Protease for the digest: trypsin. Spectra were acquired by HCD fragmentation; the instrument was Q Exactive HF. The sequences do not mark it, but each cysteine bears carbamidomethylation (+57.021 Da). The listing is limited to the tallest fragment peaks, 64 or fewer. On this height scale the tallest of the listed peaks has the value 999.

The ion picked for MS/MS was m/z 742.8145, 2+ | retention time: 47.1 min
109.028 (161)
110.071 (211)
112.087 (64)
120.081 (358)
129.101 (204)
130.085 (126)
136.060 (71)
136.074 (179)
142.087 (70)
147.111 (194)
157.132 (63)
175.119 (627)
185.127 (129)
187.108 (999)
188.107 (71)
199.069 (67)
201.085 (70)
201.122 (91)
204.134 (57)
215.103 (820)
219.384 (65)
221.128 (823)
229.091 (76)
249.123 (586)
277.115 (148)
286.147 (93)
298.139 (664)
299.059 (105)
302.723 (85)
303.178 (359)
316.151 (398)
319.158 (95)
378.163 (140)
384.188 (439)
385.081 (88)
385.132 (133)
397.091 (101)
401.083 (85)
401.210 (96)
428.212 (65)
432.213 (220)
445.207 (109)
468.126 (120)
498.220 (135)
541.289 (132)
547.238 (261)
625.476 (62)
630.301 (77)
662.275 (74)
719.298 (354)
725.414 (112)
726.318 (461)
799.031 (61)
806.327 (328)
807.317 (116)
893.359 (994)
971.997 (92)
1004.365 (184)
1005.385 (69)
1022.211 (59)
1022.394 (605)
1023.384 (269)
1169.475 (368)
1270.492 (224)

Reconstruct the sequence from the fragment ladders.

Given a precursor m/z of 742.8145 and a charge of 2+, the neutral mass equals 1483.614 Da.

From a start of water plus a proton (19.018), the y ions read from the C-terminal end:
y1 175.119: +156.101 = R
y2 303.178: +128.059 = Q
y? 662.275: +359.097 = a gap of unknown composition
y? 719.298: +57.023 = G
y? 806.327: +87.029 = S
y? 893.359: +87.032 = S
y? 1022.394: +129.035 = E
y? 1169.475: +147.081 = F
From the last y ion to the whole peptide (MH+): 315.15 = a gap of unknown composition

b ladder from the N-terminus, baseline proton = 1.007:
b2 215.103: +214.096 = possibly D + V
b3 316.151: +101.048 = T

The steps fix {214.096}TFESSG{359.097}QR, where a mass stands for residues that they leave open.

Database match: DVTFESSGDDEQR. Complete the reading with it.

DV weighs 214.095, for the gap of 214.096.
DDE weighs 359.096, for the gap of 359.097.
Whole peptide: calculated 1483.606 Da, measured 1483.614.

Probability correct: 99%
Identified fragments: 112.09 is imm. R-NH3, 120.08 is imm. F, 175.12 is y1, 187.11 is a2, 201.12 is VT internal, 215.10 is b2, 221.13 is TF-CO internal, 249.12 is TF internal, 286.15 is y2-NH3, 298.14 is b3-H2O, 303.18 is y2, 316.15 is b3, 445.21 is b4-H2O, 662.28 is y5, 719.30 is y6, 806.33 is y7, 893.36 is y8, 1005.39 is y9-NH3, 1022.39 is y9, 1169.48 is y10